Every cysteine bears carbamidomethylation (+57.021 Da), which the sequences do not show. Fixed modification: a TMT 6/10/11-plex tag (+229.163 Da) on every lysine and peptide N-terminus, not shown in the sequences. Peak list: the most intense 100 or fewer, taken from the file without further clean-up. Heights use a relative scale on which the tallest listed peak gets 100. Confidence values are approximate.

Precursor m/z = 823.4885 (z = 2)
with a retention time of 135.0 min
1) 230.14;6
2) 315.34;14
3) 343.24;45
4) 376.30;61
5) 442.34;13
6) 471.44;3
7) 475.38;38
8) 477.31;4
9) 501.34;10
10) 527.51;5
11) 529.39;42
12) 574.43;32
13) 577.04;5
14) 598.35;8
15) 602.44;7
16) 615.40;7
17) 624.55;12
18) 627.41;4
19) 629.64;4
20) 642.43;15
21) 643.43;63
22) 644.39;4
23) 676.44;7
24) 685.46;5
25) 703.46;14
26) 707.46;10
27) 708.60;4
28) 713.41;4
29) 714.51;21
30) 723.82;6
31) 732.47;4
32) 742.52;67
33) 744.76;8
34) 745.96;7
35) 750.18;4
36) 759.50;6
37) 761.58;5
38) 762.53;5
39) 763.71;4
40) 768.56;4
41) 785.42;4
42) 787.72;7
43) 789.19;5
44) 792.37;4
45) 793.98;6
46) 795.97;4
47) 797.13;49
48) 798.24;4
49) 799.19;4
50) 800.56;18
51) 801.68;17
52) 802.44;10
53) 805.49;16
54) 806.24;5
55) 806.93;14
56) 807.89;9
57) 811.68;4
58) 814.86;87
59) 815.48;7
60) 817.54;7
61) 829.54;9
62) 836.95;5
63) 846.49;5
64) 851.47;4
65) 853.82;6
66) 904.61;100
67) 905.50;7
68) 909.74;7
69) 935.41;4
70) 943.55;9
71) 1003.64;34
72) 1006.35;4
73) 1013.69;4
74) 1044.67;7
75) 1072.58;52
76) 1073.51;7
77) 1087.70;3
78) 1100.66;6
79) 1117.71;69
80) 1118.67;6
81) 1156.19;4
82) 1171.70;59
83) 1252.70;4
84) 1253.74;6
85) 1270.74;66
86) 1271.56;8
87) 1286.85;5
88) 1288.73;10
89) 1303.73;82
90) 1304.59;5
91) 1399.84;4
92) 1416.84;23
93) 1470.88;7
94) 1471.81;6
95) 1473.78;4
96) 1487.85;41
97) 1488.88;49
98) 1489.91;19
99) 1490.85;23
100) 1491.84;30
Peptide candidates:
#1 LWNVSNEVVK	high, 99%
Modifications: only the fixed ones | Molecular formula: C70[13C]8H126N16[15N]2O20 | Calculated mass: 1644.9605 Da | Precursor mass error: +1.2 ppm | Organism: Homo sapiens | Observed mass: 1644.962 Da
What each peak is: 315.34 is a1, 343.24 is b1, 376.30 is y1, 475.38 is y2, 501.34 is a2, 529.39 is b2, 574.43 is y3, 615.40 is a3, 643.43 is b3, 644.39 is b3 isotope, 685.46 is y4-H2O, 703.46 is y4, 714.51 is a4, 742.52 is b4, 800.56 is y5-NH3, 814.86 is p-H2O++, 817.54 is y5, 829.54 is b5, 904.61 is y6, 905.50 is y6 isotope, 943.55 is b6, 1003.64 is y7, 1072.58 is b7, 1073.51 is b7 isotope, 1100.66 is y8-NH3, 1117.71 is y8, 1118.67 is y8 isotope, 1171.70 is b8, 1252.70 is b9-H2O, 1253.74 is b9-NH3, 1270.74 is b9, 1271.56 is b9 isotope, 1303.73 is y9, 1304.59 is y9 isotope

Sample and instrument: The analysed material came from Homo sapiens. The peptides come from proteins digested with trypsin. Measured on Orbitrap Fusion Lumos (CID). Low-resolution MS/MS; allow 0.5 m/z on fragment masses.